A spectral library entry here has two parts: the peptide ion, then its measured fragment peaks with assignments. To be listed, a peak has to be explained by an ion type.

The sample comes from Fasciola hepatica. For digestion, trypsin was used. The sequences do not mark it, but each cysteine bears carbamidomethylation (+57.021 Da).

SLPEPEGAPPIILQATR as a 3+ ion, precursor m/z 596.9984
173.129  53 a2
227.175  53 II internal
284.125  89 PEG internal
308.199  58 PPI internal
347.209  177 y3
355.165  111 PEGA internal
427.220  124 b4
475.265  706 y4
588.338  375 y5
662.425  81 PPIILQ internal
701.433  557 y6
763.359  200 b8-H2O
814.522  212 y7
894.538  58 y8-NH3
911.568  89 y8
1008.627  999 y9
1070.545  53 b11-H2O
1088.559  159 b11
1136.672  71 y11
1201.645  116 b12
1362.769  319 y13
1588.883  329 y15
Probability: 99%

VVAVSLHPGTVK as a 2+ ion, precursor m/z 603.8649
147.113  156 y1
155.081  104 PG internal
171.146  259 a2
199.144  155 b2
270.177  467 b3
404.250  155 y4
469.270  155 y9++
501.299  523 y5
504.804  310 y10++
638.364  571 y6
706.431  311 b7
751.437  485 y7
838.472  999 y8
937.549  363 y9
1008.566  904 y10
Probability: 99%

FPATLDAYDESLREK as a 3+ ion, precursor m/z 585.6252
545.337  380 y4
720.346  598 y12++
746.872  499 y13-H2O++
755.867  999 y13++
761.404  525 y6
804.397  499 y14++
876.454  301 y7
994.465  299 b9
1039.485  525 y8
1110.523  199 y9
1225.560  199 y10
Probability: 99%